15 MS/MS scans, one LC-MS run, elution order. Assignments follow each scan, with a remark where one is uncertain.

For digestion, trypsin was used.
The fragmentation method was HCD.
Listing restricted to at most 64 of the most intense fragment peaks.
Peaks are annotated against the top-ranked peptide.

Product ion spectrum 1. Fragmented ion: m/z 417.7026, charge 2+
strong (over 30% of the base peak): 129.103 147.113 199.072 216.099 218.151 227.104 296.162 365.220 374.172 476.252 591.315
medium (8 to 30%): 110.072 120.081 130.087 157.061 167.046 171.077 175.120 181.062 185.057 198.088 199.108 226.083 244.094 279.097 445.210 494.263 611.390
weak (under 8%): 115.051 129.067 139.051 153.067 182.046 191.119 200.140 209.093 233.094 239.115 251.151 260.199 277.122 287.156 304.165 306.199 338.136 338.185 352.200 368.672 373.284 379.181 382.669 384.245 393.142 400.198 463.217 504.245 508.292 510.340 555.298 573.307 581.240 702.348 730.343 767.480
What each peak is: 147.113 y1 +K, 218.151 y2 +A, 365.220 y3 +F, 494.263 y4 +E, 591.315 y5 +P, 296.162 y5^2, 244.094 b2 +NE, 129.103 y1-18, 130.087 y1-17, 200.140 y2-18, 476.252 y4-18, 573.307 y5-18, 287.156 y5-18^2, 702.348 y6-18, 226.083 b2-18, 216.099 a2, 199.108 internal-EP-28, 209.093 internal-EP-18, 227.104 internal-EP, 277.122 internal-EF, 374.172 internal-PEF, 445.210 internal-PEFA, 120.081 immonium F
What it could be:
#1 NEPEFAK [firm]
Monoisotopic mass: 833.3919 Da
Cleavages seen: 5 of 6
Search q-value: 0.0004
Measured neutral mass: 833.391 Da
Order taken from the database: N1-E2

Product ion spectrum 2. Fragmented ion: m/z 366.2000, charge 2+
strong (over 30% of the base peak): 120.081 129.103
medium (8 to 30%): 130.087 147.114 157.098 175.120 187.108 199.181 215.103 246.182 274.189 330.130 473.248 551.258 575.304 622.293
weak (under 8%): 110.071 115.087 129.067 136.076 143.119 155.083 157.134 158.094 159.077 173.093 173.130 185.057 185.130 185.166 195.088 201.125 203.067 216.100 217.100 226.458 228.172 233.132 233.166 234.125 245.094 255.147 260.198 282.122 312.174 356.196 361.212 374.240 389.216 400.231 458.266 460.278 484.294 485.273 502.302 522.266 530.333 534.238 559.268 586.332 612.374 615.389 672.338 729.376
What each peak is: 147.114 y1 +K, 246.182 y2 +V, 361.212 y3 +D, 460.278 y4 +V, 575.304 y5 +D, 157.098 b2 +GV, 130.087 y1-17, 228.172 y2-18, 129.103 a2, 330.130 internal-DVD
What it could be:
#1 GVDVDVK [firm]
Monoisotopic mass: 730.3861 Da
Cleavages seen: 5 of 6
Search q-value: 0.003
Measured neutral mass: 730.385 Da
Order taken from the database: G1-V2

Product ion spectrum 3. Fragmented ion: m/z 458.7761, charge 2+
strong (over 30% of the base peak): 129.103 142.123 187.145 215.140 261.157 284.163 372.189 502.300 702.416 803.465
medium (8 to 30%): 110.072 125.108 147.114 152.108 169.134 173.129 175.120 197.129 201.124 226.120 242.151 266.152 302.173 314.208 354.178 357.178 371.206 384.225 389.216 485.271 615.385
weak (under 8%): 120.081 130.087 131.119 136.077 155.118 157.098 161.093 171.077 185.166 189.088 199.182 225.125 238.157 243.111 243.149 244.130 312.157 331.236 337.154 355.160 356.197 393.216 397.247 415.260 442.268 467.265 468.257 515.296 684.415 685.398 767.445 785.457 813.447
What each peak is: 147.114 y1 +K, 261.157 y2 +N, 389.216 y3 +Q, 502.300 y4 +L, 615.385 y5 +I, 702.416 y6 +S, 803.465 y7 +T, 215.140 b2 +LT, 302.173 b3 +S, 415.260 b4 +I, 129.103 y1-18, 130.087 y1-17, 244.130 y2-17, 371.206 y3-18, 372.189 y3-17, 485.271 y4-17, 685.398 y6-17, 785.457 y7-18, 197.129 b2-18, 284.163 b3-18, 397.247 b4-18, 187.145 a2, 161.093 internal-TS-28, 171.077 internal-TS-18, 173.129 internal-SI-28, 189.088 internal-TS, 201.124 internal-SI, 242.151 internal-LQ, 243.111 internal-QN, 314.208 internal-SIL, 356.197 internal-LQN, 442.268 internal-SILQ
What it could be:
#1 LTSILQNK [firm]
Monoisotopic mass: 915.5389 Da
Cleavages seen: 7 of 7
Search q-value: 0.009
Measured neutral mass: 915.538 Da
Order taken from the database: none

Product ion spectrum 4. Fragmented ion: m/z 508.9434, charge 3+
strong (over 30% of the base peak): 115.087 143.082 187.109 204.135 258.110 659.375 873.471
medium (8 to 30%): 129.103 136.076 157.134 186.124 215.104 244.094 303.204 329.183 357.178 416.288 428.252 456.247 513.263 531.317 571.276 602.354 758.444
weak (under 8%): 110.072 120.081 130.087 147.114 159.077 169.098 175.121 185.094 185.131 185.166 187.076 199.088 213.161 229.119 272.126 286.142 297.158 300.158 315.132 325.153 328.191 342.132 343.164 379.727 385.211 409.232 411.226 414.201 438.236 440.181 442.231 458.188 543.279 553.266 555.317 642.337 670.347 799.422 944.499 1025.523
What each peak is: 175.121 y1 +R, 409.232 y3 +PH, 799.422 y6 +DFK, 1025.523 y8 +PE, 513.263 y8^2, 185.131 b2 +AI, 157.134 a2, 110.072 immonium H, 120.081 immonium F
What it could be:
#1 AITTLPEDFKPHR [tentative]
Measured neutral mass: 1523.808 Da

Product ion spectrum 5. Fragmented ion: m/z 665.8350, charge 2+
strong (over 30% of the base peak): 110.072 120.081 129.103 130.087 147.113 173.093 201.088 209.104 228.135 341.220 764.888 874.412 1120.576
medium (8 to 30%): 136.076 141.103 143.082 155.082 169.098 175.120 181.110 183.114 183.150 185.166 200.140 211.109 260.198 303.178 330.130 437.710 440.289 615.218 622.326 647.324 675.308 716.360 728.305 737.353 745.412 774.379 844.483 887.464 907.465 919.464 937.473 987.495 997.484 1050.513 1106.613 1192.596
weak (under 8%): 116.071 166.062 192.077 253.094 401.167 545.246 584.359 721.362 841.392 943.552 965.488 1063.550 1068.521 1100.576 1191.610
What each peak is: 175.120 y1 +R, 303.178 y2 +Q, 675.308 y6, 774.379 y7 +V, 887.464 y8 +L
What it could be:
#1 GGSELLVEAGDQR [good]
Monoisotopic mass: 1329.6525 Da
Cleavages seen: 5 of 12
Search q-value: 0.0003
Measured neutral mass: 1329.655 Da
Order taken from the database: G1-L5, E8-D11

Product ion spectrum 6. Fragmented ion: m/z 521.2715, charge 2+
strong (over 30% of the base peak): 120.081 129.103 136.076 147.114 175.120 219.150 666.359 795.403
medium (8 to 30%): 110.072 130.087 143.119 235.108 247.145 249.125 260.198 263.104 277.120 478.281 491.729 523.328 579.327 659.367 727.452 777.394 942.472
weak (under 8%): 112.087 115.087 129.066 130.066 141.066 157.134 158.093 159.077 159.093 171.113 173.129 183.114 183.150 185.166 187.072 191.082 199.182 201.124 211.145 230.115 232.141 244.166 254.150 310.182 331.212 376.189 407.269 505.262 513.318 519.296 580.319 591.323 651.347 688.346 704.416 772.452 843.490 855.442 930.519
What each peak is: 175.120 y1 +R, 232.141 y2 +G, 331.212 y3 +V, 478.281 y4 +F, 579.327 y5 +T, 666.359 y6 +S, 795.403 y7 +E, 942.472 y8 +F, 247.145 b2 +VF, 376.189 b3 +E, 158.093 y1-17, 777.394 y7-18, 219.150 a2, 249.125 internal-TF, 277.120 internal-FE, 112.087 immonium R-17, 120.081 immonium F
What it could be:
#1 VFESTFVGR [firm]
Monoisotopic mass: 1040.5291 Da
Cleavages seen: 8 of 8
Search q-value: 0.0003
Measured neutral mass: 1040.528 Da
Order taken from the database: none

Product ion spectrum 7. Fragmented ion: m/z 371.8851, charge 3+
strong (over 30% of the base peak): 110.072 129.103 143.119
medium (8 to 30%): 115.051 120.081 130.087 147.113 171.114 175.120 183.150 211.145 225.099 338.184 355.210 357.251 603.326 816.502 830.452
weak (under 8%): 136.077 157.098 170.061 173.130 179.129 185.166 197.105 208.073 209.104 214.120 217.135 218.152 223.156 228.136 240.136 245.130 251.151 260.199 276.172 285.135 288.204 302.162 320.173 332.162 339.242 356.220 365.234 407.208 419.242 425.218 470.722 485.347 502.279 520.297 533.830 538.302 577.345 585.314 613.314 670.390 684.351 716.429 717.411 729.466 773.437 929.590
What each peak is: 147.113 y1 +K, 218.152 y2 +A, 355.210 y3 +H, 502.279 y4 +F, 603.326 y5 +T, 302.162 y5^2, 773.437 y7 +GL, 830.452 y8 +G, 171.114 b2 +IG, 129.103 y1-18, 130.087 y1-17, 338.184 y3-17, 585.314 y5-18, 143.119 a2, 115.051 internal-GG, 209.104 internal-HA, 228.136 internal-GLG, 285.135 internal-FH, 110.072 immonium H, 120.081 immonium F
What it could be:
#1 IGLGGLTFHAK [firm]
Monoisotopic mass: 1112.6342 Da
Cleavages seen: 8 of 10
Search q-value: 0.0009
Measured neutral mass: 1112.633 Da
Order taken from the database: I1-G2, G5-L6

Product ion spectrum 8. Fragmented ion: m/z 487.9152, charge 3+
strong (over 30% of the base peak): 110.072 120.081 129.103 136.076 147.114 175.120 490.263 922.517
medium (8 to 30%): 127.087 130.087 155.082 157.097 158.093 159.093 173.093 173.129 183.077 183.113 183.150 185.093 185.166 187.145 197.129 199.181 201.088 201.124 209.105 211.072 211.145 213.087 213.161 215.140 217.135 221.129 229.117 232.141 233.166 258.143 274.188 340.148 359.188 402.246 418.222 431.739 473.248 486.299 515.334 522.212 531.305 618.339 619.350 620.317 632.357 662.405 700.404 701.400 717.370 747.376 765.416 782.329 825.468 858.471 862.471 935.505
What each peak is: 175.120 y1 +R, 274.188 y2 +V, 402.246 y3 +Q, 515.334 y4 +L, 662.405 y5 +F, 825.468 y6 +Y, 922.517 y7 +P, 201.088 b2 +EA, 158.093 y1-17, 183.077 b2-18, 522.212 b5-18, 782.329 b7-18, 173.093 a2, 340.148 internal-MAH, 110.072 immonium H, 120.081 immonium F, 136.076 immonium Y
What it could be:
#1 EAMAHPYFLQVR [firm]
Monoisotopic mass: 1460.7235 Da
Cleavages seen: 8 of 11
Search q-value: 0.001
Measured neutral mass: 1460.724 Da
Order taken from the database: E1-A2, M3-H5

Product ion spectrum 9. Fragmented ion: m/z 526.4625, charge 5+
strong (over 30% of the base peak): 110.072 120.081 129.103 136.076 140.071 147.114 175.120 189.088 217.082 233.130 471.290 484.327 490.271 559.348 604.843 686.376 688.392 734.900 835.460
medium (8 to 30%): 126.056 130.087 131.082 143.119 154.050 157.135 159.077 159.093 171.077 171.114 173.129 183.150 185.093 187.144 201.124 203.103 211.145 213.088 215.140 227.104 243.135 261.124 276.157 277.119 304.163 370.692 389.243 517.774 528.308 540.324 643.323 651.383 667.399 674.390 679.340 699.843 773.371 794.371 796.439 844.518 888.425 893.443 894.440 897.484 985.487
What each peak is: 175.120 y1 +R, 667.399 y5, 796.439 y6 +E, 897.484 y7 +T, 517.774 y8^2 +H, 699.843 y11^2 +NSY, 773.371 y12^2 +F, 213.088 b2-18, 203.103 a2, 110.072 immonium H, 120.081 immonium F, 136.076 immonium Y
What it could be:
#1 ETPYLTHQIFNSYHTEHELLR [good]
Monoisotopic mass: 2627.2769 Da
Cleavages seen: 7 of 20
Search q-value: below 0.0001
Measured neutral mass: 2627.276 Da
Order taken from the database: E1-I9, N11-Y13, H17-L20

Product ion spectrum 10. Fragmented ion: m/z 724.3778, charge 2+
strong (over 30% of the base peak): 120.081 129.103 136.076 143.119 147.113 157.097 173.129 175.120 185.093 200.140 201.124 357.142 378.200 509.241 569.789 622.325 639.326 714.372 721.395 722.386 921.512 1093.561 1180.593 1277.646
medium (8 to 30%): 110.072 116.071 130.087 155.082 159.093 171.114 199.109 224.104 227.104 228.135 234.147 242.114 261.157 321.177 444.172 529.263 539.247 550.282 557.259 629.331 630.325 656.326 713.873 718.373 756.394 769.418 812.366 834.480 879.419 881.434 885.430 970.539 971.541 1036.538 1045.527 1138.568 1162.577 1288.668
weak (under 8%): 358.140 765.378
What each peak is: 147.113 y1 +K, 234.147 y2 +S, 321.177 y3 +S, 378.200 y4 +G, 509.241 y5 +M, 622.325 y6 +I, 721.395 y7 +V, 834.480 y8 +L, 921.512 y9 +S, 1036.538 y10 +D, 1093.561 y11 +G, 1180.593 y12 +S, 1277.646 y13 +P, 639.326 y13^2, 171.114 b2 +AV, 129.103 y1-18, 130.087 y1-17, 1162.577 y12-18, 630.325 y13-18^2, 143.119 a2, 157.097 internal-PS-28, 173.129 internal-SL-28, 185.093 internal-PS, 201.124 internal-SL, 224.104 internal-PSG-18, 242.114 internal-PSG, 357.142 internal-PSGD, 444.172 internal-PSGDS, 557.259 internal-PSGDSL
What it could be:
#1 AVPSGDSLVIMGSSK [firm]
Monoisotopic mass: 1446.7388 Da
Cleavages seen: 13 of 14
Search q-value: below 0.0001
Measured neutral mass: 1446.741 Da
Order taken from the database: A1-V2

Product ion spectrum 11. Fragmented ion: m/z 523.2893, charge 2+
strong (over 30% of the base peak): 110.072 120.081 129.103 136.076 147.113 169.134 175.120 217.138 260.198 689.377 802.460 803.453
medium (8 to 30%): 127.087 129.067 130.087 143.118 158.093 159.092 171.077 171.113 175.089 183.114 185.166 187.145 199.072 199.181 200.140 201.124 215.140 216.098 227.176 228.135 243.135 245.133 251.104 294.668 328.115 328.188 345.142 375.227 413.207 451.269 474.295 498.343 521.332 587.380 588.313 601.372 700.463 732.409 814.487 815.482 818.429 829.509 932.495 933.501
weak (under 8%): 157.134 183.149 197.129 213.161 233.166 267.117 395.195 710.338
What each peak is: 175.120 y1 +R, 601.372 y5, 732.409 y6 +M, 803.453 y7 +A, 932.495 y8 +E, 243.135 b2 +LE, 158.093 y1-17, 215.140 a2
What it could be:
#1 LEAMLLEAR [good]
Monoisotopic mass: 1044.5638 Da
Cleavages seen: 5 of 8
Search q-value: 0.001
Measured neutral mass: 1044.564 Da
Order taken from the database: L5-A8

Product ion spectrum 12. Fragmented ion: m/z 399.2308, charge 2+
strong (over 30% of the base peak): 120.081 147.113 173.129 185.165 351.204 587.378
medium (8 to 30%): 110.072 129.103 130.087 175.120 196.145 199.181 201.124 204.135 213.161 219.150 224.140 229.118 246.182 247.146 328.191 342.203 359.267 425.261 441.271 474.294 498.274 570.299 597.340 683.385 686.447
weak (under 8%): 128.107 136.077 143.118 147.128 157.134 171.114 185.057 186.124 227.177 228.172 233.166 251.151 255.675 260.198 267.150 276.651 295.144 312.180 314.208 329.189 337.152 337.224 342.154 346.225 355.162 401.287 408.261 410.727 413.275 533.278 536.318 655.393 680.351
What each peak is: 147.113 y1 +K, 204.135 y2 +G, 351.204 y3 +F, 498.274 y4 +F, 597.340 y5 +V, 201.124 b2 +SL, 129.103 y1-18, 130.087 y1-17, 186.124 y2-18, 173.129 a2, 120.081 immonium F
What it could be:
#1 SLVFFGK [firm]
Monoisotopic mass: 796.4483 Da
Cleavages seen: 5 of 6
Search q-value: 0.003
Measured neutral mass: 796.447 Da
Order taken from the database: S1-L2

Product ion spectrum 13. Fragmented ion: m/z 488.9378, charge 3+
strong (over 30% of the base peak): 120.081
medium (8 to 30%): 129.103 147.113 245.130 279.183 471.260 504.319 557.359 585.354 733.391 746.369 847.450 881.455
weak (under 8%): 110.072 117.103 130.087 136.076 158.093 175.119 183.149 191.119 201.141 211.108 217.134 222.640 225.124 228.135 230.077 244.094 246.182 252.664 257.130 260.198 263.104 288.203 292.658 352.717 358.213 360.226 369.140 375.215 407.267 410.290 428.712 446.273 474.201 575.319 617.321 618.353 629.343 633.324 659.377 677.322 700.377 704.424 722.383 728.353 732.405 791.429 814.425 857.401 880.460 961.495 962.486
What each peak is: 147.113 y1 +K, 260.198 y2 +L, 407.267 y3 +F, 504.319 y4 +P, 252.664 y4^2, 733.391 y6 +DN, 880.460 y7 +F, 659.377 y11^2, 375.215 b3 +FAR, 585.354 b5 +PI, 847.450 b7 +FD, 961.495 b8 +N, 129.103 y1-18, 130.087 y1-17, 191.119 a2, 557.359 a5, 217.134 internal-PF-28, 230.077 internal-DN, 245.130 internal-PF, 263.104 internal-FD, 358.213 internal-PIF, 474.201 internal-FDNP, 120.081 immonium F
What it could be:
#1 FARPIFDNPFLK [firm]
Monoisotopic mass: 1463.7925 Da
Cleavages seen: 9 of 11
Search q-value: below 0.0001
Measured neutral mass: 1463.792 Da
Order taken from the database: A2-R3, P4-I5

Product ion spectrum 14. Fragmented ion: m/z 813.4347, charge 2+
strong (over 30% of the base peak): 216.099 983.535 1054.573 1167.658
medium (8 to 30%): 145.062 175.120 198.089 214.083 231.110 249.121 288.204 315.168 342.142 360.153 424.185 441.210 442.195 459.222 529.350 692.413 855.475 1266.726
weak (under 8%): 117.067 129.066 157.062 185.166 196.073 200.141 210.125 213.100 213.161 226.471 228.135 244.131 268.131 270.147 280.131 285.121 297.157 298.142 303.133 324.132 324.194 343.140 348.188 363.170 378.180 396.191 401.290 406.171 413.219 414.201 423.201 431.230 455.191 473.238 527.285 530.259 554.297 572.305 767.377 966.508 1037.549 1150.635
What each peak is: 175.120 y1 +R, 288.204 y2 +I, 401.290 y3 +L, 529.350 y4 +Q, 692.413 y5 +Y, 855.475 y6 +Y, 983.535 y7 +Q, 1054.573 y8 +A, 1167.658 y9 +I, 1266.726 y10 +V, 145.062 b2 +GS, 360.153 b4 +SQ, 459.222 b5 +V, 572.305 b6 +I, 966.508 y7-17, 1037.549 y8-17, 1150.635 y9-17, 214.083 b3-18, 342.142 b4-18, 441.210 b5-18, 442.195 b5-17, 554.297 b6-18, 117.067 a2, 431.230 a5, 185.166 internal-VI-28, 198.089 internal-SQ-18, 200.141 internal-QV-28, 213.161 internal-VI, 216.099 internal-SQ, 228.135 internal-QV, 285.121 internal-SSQ-18, 297.157 internal-SQV-18, 303.133 internal-SSQ, 315.168 internal-SQV, 363.170 internal-AQY
What it could be:
#1 GSSQVIAQYYQLIR [firm]
Monoisotopic mass: 1624.8573 Da
Cleavages seen: 11 of 13
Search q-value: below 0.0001
Measured neutral mass: 1624.855 Da
Order taken from the database: G1-S2, S3-Q4

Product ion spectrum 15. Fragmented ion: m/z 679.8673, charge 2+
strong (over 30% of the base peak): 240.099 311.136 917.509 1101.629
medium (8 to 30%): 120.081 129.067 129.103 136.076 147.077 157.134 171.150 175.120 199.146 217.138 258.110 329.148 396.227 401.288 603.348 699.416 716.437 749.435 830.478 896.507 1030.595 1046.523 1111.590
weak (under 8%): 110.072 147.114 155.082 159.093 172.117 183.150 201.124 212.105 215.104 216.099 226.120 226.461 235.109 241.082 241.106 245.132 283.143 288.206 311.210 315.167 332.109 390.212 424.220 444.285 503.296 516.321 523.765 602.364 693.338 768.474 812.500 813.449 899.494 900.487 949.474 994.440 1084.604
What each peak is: 175.120 y1 +R, 288.206 y2 +L, 401.288 y3 +L, 516.321 y4 +D, 603.348 y5 +S, 716.437 y6 +L, 830.478 y7 +N, 917.509 y8 +S, 1030.595 y9 +I, 1101.629 y10 +A, 258.110 b2 +EQ, 329.148 b3 +A, 813.449 y7-17, 899.494 y8-18, 900.487 y8-17, 1084.604 y10-17, 240.099 b2-18, 241.082 b2-17, 311.136 b3-18, 424.220 b4-18, 201.124 internal-IS, 315.167 internal-ISN
What it could be:
#1 EQAISNLSDLLR [firm]
Monoisotopic mass: 1357.7201 Da
Cleavages seen: 10 of 11
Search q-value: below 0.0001
Measured neutral mass: 1357.720 Da
Order taken from the database: E1-Q2
Probable second peptide in the scan: MISQFFVLSQR (2+), giving 245.132 b2, 390.212 y3, 503.296 y4, 602.364 y5, 749.435 y6, 896.507 y7, 1111.590 y9